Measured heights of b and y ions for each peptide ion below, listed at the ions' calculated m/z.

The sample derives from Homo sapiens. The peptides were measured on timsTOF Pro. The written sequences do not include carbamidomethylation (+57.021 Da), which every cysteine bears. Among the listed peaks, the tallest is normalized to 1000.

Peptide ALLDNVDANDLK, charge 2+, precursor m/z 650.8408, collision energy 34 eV
	298.213;993 "b3"
	375.224;662 "y3"
	489.267;596 "y4"
	560.304;912 "y5"
	626.351;676 "b6"
	675.331;912 "y6"
	741.378;485 "b7"
	774.399;537 "y7"
	888.442;735 "y8"
	1003.469;346 "y9"
	1116.553;1000 "y10"

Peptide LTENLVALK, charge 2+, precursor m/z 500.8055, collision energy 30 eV
	430.302;462 "y4"
	458.225;361 "b4"
	543.386;462 "y5"
	657.429;1000 "y6"
	741.414;748 "b7"
	786.472;756 "y7"
	887.520;756 "y8"

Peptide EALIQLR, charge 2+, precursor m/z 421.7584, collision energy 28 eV
	201.087;928 "b2"
	288.203;376 "y2"
	416.262;656 "y3"
	529.346;1000 "y4"
	642.430;784 "y5"
	713.467;440 "y6"